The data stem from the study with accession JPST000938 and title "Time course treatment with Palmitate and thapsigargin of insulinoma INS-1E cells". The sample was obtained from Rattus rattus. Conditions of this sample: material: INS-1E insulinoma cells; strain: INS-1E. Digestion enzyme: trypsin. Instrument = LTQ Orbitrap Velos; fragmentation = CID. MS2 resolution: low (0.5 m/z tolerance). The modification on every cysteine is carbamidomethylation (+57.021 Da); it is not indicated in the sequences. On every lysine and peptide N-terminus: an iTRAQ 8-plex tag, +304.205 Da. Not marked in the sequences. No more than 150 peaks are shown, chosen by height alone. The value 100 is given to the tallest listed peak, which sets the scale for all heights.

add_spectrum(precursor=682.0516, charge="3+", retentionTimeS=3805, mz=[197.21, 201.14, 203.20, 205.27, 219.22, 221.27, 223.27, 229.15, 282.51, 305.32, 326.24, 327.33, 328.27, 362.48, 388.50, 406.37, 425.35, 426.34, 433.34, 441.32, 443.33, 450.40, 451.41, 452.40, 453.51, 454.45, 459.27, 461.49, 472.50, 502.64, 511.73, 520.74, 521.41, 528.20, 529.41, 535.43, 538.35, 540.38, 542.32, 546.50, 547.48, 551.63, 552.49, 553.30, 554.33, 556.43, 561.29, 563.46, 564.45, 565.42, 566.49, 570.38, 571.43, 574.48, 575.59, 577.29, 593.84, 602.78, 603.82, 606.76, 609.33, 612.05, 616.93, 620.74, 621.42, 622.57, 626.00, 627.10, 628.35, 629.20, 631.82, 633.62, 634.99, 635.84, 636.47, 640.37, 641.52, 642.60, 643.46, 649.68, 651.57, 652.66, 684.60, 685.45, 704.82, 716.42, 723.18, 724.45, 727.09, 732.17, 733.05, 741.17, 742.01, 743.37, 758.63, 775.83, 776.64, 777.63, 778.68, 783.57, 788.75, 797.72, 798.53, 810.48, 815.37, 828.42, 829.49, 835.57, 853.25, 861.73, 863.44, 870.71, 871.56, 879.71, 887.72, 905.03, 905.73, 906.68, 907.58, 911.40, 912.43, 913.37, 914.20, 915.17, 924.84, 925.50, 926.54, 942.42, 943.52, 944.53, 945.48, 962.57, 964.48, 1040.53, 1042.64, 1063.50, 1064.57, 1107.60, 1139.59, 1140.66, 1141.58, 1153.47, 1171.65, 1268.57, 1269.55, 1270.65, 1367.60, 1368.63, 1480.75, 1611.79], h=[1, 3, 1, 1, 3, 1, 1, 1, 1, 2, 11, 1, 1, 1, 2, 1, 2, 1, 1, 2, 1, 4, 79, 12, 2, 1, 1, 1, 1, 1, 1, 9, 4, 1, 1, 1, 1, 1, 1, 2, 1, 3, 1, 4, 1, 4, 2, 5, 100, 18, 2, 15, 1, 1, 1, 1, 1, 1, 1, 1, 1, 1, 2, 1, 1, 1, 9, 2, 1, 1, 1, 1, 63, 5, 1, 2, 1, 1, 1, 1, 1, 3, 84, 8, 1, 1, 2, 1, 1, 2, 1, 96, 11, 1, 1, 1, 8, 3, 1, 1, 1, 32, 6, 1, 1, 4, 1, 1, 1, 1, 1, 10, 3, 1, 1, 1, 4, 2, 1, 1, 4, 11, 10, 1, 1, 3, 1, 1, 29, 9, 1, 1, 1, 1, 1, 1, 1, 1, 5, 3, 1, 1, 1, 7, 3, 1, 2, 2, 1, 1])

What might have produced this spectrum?
TM(ox)STSDPVEVLIK
Reliability: 0.99

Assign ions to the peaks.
{"451.41": "y1", "564.45": "y2", "776.64": "y4", "905.73": "y5", "551.63": "y7++", "652.66": "y9++", "553.30": "b2", "828.42": "b5", "943.52": "b6", "520.74": "b7++", "1139.59": "b8", "570.38": "b8++", "1268.57": "b9", "634.99": "b9++", "1367.60": "b10", "684.60": "b10++", "741.17": "b11++", "797.72": "b12++", "925.50": "b6-H2O", "626.00": "b9-H2O++", "452.40": "y1 isotope", "554.33": "b2 isotope", "565.42": "y2 isotope", "777.63": "y4 isotope", "829.49": "b5 isotope", "906.68": "y5 isotope", "926.54": "b6-H2O isotope", "944.53": "b6 isotope", "1140.66": "b8 isotope", "1269.55": "b9 isotope", "1368.63": "b10 isotope"}

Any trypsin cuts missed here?
Count: 0.

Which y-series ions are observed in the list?
y1, y2, y4, y5, y7 and y9.